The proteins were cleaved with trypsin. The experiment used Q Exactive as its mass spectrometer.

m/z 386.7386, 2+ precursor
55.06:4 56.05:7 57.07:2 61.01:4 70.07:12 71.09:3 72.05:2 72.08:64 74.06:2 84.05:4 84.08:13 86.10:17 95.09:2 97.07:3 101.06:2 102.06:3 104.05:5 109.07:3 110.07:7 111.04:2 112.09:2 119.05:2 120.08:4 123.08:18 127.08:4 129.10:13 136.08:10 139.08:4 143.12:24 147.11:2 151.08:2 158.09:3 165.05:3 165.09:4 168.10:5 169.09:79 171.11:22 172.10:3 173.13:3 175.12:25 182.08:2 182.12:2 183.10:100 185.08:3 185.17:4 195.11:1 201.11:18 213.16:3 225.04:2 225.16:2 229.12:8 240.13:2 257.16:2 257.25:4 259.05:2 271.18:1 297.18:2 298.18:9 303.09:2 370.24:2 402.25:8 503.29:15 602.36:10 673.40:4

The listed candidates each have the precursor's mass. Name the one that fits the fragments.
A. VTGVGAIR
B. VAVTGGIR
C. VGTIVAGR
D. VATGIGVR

The answer is B. Matched b and y ion counts: 2 for A, 6 for B, 3 for C and 4 for D.

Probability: 99%
Identified fragments: 72.08 [imm. V], 74.06 [imm. T], 86.10 [imm. L/I], 112.09 [imm. R-NH3], 143.12 [a2], 158.09 [y1-NH3], 171.11 [b2], 175.12 [y1], 271.18 [y2-NH3], 402.25 [y4], 503.29 [y5], 602.36 [y6], 673.40 [y7]